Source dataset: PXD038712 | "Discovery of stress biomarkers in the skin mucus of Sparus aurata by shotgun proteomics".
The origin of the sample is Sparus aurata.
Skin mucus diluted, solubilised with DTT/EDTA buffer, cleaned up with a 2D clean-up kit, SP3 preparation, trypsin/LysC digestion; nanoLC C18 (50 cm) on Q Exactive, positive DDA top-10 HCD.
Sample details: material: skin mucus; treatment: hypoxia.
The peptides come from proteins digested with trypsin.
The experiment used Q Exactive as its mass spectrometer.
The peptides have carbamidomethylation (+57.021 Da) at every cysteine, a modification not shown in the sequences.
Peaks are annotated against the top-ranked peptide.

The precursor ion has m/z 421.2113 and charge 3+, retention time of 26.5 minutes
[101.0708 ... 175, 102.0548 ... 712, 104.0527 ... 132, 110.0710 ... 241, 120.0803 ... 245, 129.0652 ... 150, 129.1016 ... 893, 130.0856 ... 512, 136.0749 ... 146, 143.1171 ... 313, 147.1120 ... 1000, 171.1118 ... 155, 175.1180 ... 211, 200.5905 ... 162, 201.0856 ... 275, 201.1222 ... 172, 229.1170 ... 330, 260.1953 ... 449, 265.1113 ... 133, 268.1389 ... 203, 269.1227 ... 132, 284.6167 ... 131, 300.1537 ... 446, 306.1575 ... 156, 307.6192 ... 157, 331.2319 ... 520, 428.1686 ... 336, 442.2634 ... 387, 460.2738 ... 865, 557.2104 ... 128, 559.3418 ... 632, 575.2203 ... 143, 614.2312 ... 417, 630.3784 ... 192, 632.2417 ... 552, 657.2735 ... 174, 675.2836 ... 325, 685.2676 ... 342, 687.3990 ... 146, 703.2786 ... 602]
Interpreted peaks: y(1) +K at 147.1120 | y(2) +L at 260.1953 | y(3) +A at 331.2319 | y(4) +E at 460.2738 | y(5) +V at 559.3418 | y(6) +A at 630.3784 | y(7) +G at 687.3990 | b(4) at 575.2203 | b(5) +G at 632.2417 | b(6) +A at 703.2786 | y(1)-H2O at 129.1016 | y(1)-NH3 at 130.0856 | y(4)-H2O at 442.2634 | b(2)-H2O at 268.1389 | b(2)-NH3 at 269.1227 | b(3)-H2O at 428.1686 | b(4)-H2O at 557.2104 | b(5)-H2O at 614.2312 | b(5)-H2O 2+ at 307.6192 | b(6)-H2O at 685.2676 | a(1) at 102.0548 | a(6) at 675.2836 | internal GA-CO at 101.0708 | internal GA at 129.0652 | internal AV-CO at 143.1171 | internal AV at 171.1118 | internal EA at 201.0856 | internal VE-CO at 201.1222 | internal VE at 229.1170 | internal AVE at 300.1537
Possible peptides:
* ERCEGAVEALK: confident, 99%
Mods: only the fixed ones | Elemental formula: C51H88N16O19S | Calculated monoisotopic mass: 1260.6132 Da | Error: -0.9 ppm | Intensity explained: 87% | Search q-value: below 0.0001